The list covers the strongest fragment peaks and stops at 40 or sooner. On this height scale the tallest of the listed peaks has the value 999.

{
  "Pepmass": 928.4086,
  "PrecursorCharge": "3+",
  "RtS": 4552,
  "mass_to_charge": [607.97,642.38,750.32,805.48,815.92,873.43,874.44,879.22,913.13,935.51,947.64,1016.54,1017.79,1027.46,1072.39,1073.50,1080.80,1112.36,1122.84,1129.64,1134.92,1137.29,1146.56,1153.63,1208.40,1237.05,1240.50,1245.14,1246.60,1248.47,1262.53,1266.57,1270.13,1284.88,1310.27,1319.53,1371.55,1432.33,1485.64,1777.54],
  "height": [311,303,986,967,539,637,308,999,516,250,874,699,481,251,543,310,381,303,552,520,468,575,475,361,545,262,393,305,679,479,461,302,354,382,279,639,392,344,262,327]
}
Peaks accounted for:
ion	m/z
b13^2	750.32
b14^2	815.92
b19-18^2	1129.64
y9	1153.63
b10	1208.40
y21-18^2	1237.05
b21^2	1262.53
y10	1284.88
b22-18^2	1310.27
b22^2	1319.53
b11	1371.55
b15	1777.54
Interpretation: YEDSQQEEAQYGAMFQEQLM(+15.99)TLK 0.85
Mods: oxidation on M20
Calculated monoisotopic mass: 2782.2102 Da
Matched intensity: 30%
Cleavages seen: 7 of 22
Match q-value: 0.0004
Protein match: Nuclear mitotic apparatus protein 1 (NUMA1, Q14980)
Residues: 817-839
Protein's organism: Homo sapiens
Observed mass: 2782.204 Da
Order not fixed by the main ion series: Y1-Q10, G12-A13, Q16-T21

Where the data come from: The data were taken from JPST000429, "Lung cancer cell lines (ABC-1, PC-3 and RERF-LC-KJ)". Species: Homo sapiens. Recorded for this sample: strain: ABC-1; material: cells; health: lung adenocarcinoma. Digestion enzyme: trypsin. Mass spectrometer: LTQ Orbitrap. Fragmentation method: CID. Fragments were measured at unit resolution, so match them within 0.5 m/z.